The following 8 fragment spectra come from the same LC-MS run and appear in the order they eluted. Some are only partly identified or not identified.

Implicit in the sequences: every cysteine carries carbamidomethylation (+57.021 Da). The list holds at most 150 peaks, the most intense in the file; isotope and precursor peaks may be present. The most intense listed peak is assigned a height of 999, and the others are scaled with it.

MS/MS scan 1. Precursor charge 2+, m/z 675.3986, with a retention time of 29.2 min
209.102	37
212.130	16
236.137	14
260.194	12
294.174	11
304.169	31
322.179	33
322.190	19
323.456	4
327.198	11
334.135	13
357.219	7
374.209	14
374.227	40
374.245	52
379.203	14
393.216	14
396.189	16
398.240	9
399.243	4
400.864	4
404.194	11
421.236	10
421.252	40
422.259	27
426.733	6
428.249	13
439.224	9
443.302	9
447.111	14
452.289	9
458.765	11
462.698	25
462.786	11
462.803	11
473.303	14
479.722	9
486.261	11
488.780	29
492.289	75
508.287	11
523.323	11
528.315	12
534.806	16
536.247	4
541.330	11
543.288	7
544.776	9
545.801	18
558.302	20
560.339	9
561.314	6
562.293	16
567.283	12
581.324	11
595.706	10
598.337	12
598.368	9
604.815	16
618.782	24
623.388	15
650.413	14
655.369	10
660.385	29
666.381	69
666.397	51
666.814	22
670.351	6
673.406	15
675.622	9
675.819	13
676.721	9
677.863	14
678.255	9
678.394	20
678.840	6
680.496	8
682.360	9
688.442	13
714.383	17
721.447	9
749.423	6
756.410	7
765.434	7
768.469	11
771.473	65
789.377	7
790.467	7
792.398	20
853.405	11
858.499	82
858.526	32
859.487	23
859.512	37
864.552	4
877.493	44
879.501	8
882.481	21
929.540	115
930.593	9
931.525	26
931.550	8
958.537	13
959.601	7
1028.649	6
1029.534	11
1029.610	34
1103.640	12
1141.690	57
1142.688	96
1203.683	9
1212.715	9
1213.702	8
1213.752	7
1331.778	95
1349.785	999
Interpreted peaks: 209.102 b(2) | 260.194 y(2) | 322.190 b(3) | 357.219 y(3)-NH3 | 374.245 y(3) | 398.240 int VAQV | 399.243 int VAQV isotope | 421.236 y(8)-NH3 2+ | 421.252 b(4) | 473.303 y(4) | 488.780 b(10) 2+ | 492.289 b(5) | 545.801 b(11) 2+ | 561.314 b(6)-H2O | 655.369 y(6)-NH3 | 660.385 b(7)-H2O | 666.397 precursor-H2O 2+ | 678.394 b(7) | 749.423 b(8) | 771.473 y(7) | 858.499 y(8) | 859.487 b(9)-H2O | 877.493 b(9) | 929.540 y(9) | 958.537 b(10)-H2O | 1141.690 y(11) | 1203.683 b(12) | 1212.715 y(12) | 1349.785 precursor
Candidates:
1. HALVASVAQVNLK: 99%

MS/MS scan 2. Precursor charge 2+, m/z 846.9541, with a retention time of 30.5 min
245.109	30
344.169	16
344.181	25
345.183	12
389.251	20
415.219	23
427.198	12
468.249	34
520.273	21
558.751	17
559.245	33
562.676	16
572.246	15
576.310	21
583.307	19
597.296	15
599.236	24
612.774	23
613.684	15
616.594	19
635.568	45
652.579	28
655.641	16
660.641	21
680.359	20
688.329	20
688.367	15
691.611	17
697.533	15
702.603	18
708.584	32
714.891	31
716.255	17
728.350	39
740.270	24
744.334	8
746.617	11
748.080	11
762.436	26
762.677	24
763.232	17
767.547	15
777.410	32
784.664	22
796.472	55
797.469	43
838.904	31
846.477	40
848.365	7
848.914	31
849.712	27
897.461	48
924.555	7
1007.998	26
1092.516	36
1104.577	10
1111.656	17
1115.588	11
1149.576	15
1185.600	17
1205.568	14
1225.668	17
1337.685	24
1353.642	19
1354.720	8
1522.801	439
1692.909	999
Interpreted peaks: -
Candidates: unknown

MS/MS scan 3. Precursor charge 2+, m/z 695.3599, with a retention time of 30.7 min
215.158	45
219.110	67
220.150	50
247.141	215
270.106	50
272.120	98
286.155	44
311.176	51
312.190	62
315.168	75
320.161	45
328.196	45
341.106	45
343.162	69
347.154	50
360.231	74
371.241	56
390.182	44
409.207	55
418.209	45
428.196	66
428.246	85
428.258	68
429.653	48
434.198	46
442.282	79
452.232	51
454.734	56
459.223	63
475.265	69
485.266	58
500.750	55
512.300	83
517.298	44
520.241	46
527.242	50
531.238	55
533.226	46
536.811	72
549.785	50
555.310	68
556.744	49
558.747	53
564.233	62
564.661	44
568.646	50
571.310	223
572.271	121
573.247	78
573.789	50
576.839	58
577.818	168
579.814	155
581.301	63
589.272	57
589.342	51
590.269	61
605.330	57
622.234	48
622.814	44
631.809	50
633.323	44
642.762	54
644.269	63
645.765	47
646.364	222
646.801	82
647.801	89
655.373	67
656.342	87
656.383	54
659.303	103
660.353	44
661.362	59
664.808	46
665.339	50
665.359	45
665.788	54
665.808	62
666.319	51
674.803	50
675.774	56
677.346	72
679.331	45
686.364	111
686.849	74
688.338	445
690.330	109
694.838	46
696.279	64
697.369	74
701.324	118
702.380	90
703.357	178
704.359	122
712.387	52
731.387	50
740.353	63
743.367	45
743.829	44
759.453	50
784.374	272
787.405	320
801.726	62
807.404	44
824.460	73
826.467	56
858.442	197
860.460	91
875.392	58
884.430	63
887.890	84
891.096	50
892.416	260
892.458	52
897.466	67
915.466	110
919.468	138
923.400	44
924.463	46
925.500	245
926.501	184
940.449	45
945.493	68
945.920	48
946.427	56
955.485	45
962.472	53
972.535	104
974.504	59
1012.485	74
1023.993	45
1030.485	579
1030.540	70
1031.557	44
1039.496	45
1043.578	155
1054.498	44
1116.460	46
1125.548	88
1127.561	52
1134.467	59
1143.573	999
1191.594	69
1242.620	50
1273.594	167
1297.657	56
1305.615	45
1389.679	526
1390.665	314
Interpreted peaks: 247.141 b(2) | 343.162 int N[Deamidated]GAV | 360.231 b(3) | 589.272 y(5) | 686.364 precursor-H2O 2+ | 686.849 precursor-NH3 2+ | 688.338 y(6) | 702.380 b(7) | 787.405 y(7) | 858.442 y(8) | 897.466 y(9)-H2O | 915.466 y(9) | 1012.485 y(10)-H2O | 1030.485 y(10) | 1125.548 y(11)-H2O | 1143.573 y(11)
Candidates:
1. FVLN[Deamidated]GAVVQNGDR: 99%

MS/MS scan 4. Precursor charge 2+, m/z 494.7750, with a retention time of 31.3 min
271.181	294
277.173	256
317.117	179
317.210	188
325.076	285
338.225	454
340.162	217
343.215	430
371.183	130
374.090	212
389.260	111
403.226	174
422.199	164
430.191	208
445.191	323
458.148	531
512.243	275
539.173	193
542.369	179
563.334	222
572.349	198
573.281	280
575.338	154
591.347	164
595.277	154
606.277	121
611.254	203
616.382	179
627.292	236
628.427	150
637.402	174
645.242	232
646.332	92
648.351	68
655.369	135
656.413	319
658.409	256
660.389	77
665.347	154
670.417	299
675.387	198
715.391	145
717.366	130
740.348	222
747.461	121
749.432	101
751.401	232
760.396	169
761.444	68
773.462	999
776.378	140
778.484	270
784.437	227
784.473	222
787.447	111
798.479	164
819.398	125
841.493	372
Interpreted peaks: 271.181 b(5)-H2O 2+ | 430.191 y(4) | 656.413 b(6) | 784.473 b(7) | 841.493 b(8)
Candidates:
1. FKLLGPQGE: 80%
2. something unlisted: 20%

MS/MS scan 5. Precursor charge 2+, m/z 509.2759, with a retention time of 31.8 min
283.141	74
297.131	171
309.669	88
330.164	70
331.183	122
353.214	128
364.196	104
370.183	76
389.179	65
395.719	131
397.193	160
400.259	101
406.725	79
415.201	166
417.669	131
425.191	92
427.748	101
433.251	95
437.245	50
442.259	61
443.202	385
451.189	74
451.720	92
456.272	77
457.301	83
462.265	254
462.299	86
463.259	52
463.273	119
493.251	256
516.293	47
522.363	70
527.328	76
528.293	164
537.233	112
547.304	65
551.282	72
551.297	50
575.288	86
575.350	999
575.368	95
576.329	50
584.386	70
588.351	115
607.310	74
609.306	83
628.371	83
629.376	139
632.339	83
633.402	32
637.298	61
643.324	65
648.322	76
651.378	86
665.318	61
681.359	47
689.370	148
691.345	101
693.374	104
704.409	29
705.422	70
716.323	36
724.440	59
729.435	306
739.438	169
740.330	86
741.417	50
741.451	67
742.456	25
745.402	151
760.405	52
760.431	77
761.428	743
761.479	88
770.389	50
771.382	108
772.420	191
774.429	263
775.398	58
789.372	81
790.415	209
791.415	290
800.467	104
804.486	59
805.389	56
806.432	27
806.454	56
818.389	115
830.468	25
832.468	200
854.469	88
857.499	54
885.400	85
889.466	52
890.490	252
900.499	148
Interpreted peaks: 425.191 b(5)-H2O | 443.202 b(5) | 462.265 y(4) | 463.273 y(4) isotope | 575.350 y(5) | 643.324 b(7) | 761.428 y(6) | 832.468 y(7)
Candidates:
1. GAGAWLSTVR: 99%

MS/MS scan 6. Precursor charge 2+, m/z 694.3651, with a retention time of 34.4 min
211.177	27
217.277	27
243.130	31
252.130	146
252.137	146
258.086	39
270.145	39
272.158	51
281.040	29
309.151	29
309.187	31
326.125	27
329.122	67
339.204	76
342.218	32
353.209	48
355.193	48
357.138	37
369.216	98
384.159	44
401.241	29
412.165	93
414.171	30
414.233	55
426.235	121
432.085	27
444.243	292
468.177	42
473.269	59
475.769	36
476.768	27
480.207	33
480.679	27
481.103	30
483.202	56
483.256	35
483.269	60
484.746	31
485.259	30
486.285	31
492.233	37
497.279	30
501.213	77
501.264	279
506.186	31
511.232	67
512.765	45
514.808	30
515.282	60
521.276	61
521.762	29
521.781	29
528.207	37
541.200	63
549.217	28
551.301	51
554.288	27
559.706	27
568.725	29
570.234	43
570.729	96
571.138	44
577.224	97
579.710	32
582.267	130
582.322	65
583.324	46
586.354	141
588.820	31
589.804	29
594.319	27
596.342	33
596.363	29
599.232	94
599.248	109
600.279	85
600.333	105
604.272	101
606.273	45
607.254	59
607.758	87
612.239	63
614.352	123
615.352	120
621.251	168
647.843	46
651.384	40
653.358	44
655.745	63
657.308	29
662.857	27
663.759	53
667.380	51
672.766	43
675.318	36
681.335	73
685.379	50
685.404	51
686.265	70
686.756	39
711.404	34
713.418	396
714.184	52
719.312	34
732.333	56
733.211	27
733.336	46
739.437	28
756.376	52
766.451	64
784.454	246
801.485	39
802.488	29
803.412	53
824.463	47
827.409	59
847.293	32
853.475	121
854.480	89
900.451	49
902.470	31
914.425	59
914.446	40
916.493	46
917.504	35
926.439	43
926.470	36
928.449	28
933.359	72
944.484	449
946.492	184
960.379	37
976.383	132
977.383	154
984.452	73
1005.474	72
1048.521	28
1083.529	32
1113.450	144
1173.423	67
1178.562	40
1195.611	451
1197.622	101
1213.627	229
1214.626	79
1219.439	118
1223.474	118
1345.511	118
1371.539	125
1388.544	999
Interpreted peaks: 270.145 int PAT | 272.158 int ATV | 339.204 b(4)-H2O | 414.233 b(5) | 426.235 y(5)-H2O | 444.243 y(5) | 473.269 a(6) | 483.256 b(6)-H2O | 501.264 b(6) | 586.354 a(7) | 596.342 b(7)-H2O | 604.272 y(6) | 614.352 b(7) | 657.308 y(7)-H2O | 675.318 y(7) | 713.418 b(8) | 756.376 y(8)-H2O | 766.451 b(9)-H2O | 784.454 b(9) | 916.493 a(10) | 917.504 a(10) isotope | 926.470 b(10)-H2O | 944.484 b(10) | 1195.611 b(13)-H2O | 1213.627 b(13) | 1214.626 b(13) isotope
Candidates:
1. LVSGGSLVACPATVG: 99%

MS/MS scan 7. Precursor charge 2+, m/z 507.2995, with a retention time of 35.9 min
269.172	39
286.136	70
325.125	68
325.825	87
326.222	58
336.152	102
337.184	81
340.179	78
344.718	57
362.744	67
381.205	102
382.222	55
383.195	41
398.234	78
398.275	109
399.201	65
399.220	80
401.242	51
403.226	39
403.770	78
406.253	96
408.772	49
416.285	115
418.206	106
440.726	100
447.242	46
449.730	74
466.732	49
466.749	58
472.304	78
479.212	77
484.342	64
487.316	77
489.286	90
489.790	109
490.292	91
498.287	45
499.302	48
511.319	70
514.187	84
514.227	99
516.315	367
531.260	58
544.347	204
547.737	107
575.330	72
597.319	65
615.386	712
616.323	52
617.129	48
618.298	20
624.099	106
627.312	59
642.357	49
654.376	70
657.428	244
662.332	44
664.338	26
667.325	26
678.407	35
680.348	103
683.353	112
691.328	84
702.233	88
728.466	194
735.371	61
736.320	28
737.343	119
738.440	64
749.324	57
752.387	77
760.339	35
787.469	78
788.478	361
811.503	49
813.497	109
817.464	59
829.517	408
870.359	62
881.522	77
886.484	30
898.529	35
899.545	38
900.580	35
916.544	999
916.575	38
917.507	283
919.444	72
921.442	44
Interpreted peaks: 286.136 b(3) | 381.205 b(4)-H2O | 399.220 b(4) | 401.242 int STLV | 403.226 y(3) | 406.253 y(7)-H2O 2+ | 498.287 b(5) | 516.315 y(4) | 615.386 y(5) | 728.466 y(6) | 811.503 y(7)-H2O | 829.517 y(7) | 898.529 y(8)-H2O | 916.544 y(8)
Candidates:
1. PSTLVLLDR: 99%

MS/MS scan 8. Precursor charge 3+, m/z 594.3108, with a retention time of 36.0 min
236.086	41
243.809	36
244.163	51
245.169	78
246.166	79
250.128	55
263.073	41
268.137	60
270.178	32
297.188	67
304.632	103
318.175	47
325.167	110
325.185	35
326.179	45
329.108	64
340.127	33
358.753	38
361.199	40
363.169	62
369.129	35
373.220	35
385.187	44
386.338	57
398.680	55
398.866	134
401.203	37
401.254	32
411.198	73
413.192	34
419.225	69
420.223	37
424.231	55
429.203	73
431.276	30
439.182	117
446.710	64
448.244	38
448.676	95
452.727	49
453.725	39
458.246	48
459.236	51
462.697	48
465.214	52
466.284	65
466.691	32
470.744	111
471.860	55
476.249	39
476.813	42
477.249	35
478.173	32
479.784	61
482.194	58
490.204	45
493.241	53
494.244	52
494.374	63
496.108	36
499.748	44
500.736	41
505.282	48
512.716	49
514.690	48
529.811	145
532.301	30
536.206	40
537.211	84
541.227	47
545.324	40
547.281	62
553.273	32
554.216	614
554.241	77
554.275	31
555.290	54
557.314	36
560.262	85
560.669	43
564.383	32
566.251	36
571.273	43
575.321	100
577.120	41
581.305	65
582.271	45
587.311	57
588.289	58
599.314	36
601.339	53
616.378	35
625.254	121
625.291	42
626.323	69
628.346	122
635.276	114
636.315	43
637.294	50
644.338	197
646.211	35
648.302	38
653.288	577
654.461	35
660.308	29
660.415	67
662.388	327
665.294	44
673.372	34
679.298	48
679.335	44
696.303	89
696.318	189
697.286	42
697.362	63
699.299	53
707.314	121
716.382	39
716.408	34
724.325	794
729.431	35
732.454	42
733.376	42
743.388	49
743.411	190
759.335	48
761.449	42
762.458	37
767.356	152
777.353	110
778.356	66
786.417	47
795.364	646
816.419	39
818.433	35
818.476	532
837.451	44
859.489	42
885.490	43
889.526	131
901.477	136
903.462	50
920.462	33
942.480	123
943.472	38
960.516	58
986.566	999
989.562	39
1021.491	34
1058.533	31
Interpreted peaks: 244.163 y(2) | 325.185 int PAGV | 340.127 b(3) | 419.225 int VTFA | 446.710 b(9) 2+ | 536.206 b(5)-H2O | 554.216 b(5) | 625.291 a(6) | 635.276 b(6)-H2O | 653.288 b(6) | 662.388 y(6) | 724.325 b(7) | 761.449 y(7) | 762.458 y(7) isotope | 777.353 b(8)-H2O | 778.356 b(8)-H2O isotope | 795.364 b(8) | 818.476 y(8) | 986.566 y(10)
Candidates:
1. SHDVDVAAPAGVTFAVPK: 99%

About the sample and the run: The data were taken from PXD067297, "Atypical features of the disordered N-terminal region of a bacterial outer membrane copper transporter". Derived from Caulobacter vibrioides NA1000. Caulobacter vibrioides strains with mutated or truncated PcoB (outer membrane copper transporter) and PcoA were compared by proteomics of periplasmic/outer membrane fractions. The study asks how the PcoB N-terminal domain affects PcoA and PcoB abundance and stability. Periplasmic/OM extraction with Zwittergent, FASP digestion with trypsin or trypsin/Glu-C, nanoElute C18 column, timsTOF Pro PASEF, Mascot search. Conditions of this sample: strain: NA1000; medium: PYE. Peptides were produced with trypsin as the protease. For these measurements the instrument was timsTOF Pro.